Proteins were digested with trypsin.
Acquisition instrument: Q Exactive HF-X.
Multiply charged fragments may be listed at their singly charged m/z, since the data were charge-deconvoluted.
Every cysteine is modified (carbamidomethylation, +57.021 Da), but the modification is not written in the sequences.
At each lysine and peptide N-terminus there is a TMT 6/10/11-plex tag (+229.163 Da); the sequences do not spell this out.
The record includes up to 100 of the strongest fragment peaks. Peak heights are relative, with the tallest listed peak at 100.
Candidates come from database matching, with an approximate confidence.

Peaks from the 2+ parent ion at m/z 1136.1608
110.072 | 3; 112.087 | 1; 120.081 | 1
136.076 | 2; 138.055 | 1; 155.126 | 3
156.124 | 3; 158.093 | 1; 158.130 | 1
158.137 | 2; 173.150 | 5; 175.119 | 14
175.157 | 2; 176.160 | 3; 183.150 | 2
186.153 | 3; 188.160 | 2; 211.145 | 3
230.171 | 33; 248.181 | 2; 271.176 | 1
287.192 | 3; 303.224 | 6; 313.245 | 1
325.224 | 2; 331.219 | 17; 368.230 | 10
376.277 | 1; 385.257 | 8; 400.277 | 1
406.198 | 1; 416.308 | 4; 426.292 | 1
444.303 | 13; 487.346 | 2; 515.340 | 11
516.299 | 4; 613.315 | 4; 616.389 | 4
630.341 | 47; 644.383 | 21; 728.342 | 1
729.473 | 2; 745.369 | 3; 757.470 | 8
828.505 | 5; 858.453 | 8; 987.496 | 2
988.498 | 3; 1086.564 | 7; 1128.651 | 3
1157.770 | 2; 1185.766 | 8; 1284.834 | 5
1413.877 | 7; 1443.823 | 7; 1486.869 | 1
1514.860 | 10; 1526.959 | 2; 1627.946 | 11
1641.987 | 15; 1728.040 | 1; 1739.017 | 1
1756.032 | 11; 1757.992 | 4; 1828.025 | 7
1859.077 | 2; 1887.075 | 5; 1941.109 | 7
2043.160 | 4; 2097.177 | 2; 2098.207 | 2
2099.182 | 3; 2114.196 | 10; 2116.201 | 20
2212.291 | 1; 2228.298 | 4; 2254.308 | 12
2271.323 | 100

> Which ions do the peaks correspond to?
y1 +R = 175.12, y3 +PL = 385.26, y4 +M = 516.30, y5 +N = 630.34, y6 +D = 745.37, y7 +L = 858.45, y8 +E = 987.50, y9 +V = 1086.56, y10 +K = 1443.82, y11 +A = 1514.86, y12 +I = 1627.95, y14 +AE = 1828.03, y15 +L = 1941.11, b1 +T = 331.22, b2 +L = 444.30, b3 +A = 515.34, b4 +E = 644.38, b5 +I = 757.47, b6 +A = 828.51, b7 +K = 1185.77, b8 +V = 1284.83, b9 +E = 1413.88, b10 +L = 1526.96, b11 +D = 1641.99, b12 +N = 1756.03, b13 +M = 1887.08, y1-NH3 = 158.09, y2-NH3 = 271.18, y3-NH3 = 368.23, y5-NH3 = 613.32, y6-NH3 = 728.34, b2-H2O = 426.29, b12-NH3 = 1739.02, a1 = 303.22, a2 = 416.31, a3 = 487.35, a4 = 616.39, a5 = 729.47, a7 = 1157.77, a12 = 1728.04, a13 = 1859.08, parent = 2271.32, int. PL-CO = 183.15, int. PL = 211.15, R-NH3 immonium = 112.09, tag ion = 230.17, y8 iso1 = 988.50

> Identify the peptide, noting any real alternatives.
TLAEIAKVELDNMPLR
Probability correct: 0.99
Could also be: none found

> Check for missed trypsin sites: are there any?
1 found, after K7.

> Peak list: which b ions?
b1, b2, b3, b4, b5, b6, b7, b8, b9, b10, b11, b12 and b13.